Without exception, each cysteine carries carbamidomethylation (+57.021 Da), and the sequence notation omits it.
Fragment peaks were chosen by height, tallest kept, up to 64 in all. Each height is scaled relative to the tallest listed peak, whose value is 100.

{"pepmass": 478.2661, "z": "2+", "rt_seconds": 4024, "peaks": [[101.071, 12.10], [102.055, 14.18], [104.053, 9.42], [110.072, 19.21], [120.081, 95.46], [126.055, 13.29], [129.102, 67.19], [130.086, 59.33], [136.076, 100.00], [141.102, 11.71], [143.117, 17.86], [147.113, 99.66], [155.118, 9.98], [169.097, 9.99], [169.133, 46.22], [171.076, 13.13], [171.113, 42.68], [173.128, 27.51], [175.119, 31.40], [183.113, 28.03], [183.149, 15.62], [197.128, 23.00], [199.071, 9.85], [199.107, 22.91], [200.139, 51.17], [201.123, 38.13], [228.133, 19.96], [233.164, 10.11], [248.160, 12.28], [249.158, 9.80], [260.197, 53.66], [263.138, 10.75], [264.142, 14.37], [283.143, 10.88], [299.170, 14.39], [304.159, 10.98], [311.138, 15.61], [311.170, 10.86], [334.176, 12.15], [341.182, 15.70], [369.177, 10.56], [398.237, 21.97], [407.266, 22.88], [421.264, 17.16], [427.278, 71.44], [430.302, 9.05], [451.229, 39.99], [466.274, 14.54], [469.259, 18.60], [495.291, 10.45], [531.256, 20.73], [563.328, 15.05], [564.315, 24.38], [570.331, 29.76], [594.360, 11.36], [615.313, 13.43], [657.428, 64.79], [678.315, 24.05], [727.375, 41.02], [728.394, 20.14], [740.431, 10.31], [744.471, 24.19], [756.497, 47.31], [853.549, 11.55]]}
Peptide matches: {"QSGLYFIK": "85%", "NIIGFYTK": "10%"}
Different peptides fit this precursor.
Modifications: none | Molecular formula: C46H70N10O12 | Precursor mass error: +0.2 ppm | Observed mass: 954.518 Da
Marked peaks for the leading candidate: 147.113 y1, 260.197 y2, 407.266 y3, 570.331 y4, 740.431 y6, 129.102 y1-18, 130.086 y1-17, 199.071 b2-17, 369.177 b4-17, 531.256 b5-18, 101.071 a1, 469.259 parent-18(2+), 334.176 GLY internal, 120.081 F immonium, 136.076 Y immonium
Probably co-isolated: TPVNLAVLK, charge 2, m/z 477.80; its peaks: 199.107 b2, 430.302 y4, 657.428 y6, 756.497 y7, 853.549 y8

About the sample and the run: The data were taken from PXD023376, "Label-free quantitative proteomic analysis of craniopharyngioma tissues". Sample origin: Homo sapiens. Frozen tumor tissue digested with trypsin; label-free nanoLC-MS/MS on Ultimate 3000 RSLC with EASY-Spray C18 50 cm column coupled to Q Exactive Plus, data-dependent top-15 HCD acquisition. Recorded for this sample: material: tumor tissue; clinical group: adamantinomatous craniopharyngioma. The digesting enzyme was trypsin. The peptide ions were fragmented by HCD; the mass spectrometer was Q Exactive Plus.